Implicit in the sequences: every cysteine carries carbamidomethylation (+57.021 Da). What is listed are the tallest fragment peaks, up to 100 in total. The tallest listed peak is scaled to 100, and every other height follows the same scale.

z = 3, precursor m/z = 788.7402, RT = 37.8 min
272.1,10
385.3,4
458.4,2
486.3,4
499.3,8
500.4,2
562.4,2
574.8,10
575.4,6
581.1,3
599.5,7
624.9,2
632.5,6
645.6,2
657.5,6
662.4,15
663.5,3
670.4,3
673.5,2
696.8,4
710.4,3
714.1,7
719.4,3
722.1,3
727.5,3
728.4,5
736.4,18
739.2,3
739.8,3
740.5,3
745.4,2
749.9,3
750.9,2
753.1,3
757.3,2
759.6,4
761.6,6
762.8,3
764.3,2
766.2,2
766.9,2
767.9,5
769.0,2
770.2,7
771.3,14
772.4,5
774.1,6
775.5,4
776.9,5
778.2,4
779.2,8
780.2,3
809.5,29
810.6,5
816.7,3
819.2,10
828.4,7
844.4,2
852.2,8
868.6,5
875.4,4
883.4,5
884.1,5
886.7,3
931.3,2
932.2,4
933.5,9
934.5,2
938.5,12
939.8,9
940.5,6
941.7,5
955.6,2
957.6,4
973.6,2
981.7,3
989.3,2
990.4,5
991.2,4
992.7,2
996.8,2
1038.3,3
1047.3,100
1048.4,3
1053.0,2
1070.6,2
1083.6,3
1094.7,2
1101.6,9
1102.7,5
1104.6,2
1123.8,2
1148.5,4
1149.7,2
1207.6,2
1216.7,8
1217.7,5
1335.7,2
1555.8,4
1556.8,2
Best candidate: TGTLIIESASQDPLEFYNIPR
Confidence in the match: 99%
Competing matches: none in contention
Modified residues: none
Formula: C106H166N26O35
Theoretical neutral mass: 2363.2009 Da
Mass error: -0.9 ppm
Backbone bonds with an ion: 15 of 20
Fragment assignments: y(2) at 272.1, y(3) at 385.3, y(4) at 499.3, y(5) at 662.4, y(6) at 809.5, y(7) at 938.5, y(9)++ at 574.8, y(10)++ at 632.5, y(12)++ at 739.8, y(13)++ at 775.5, y(14)++ at 819.2, y(15)++ at 883.4, y(16)++ at 939.8, b(5) at 486.3, b(6) at 599.5, b(7) at 728.4, b(10) at 973.6, b(11) at 1101.6, b(12) at 1216.7, b(13)++ at 657.5, b(15) at 1555.8, b(16)++ at 852.2, b(17)++ at 933.5, b(19)++ at 1047.3, b(7)-H2O at 710.4, b(10)-H2O at 955.6, b(11)-H2O at 1083.6, y(4) M+1 at 500.4, y(5) M+1 at 663.5, y(6) M+1 at 810.6, b(11) M+1 at 1102.7, b(12) M+1 at 1217.7, b(15) M+1 at 1556.8

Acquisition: The sample derives from Mycobacterium tuberculosis variant bovis BCG. The proteomes of membrane vesicles (extracellular vesicles) from Mycobacterium bovis BCG were compared between two culture conditions: static culture in Sauton's medium, used for vaccine production, and planktonic culture in Mueller-Hinton II broth. Two samples came from each condition. Recorded for this sample: strain: BCG; material: membrane vesicles; extract: SDS-PAGE in-gel tryptic digest. The protein sample was treated with trypsin for digestion. These spectra were measured on LTQ Orbitrap Velos Pro. Fragment m/z values are accurate only to about 0.5.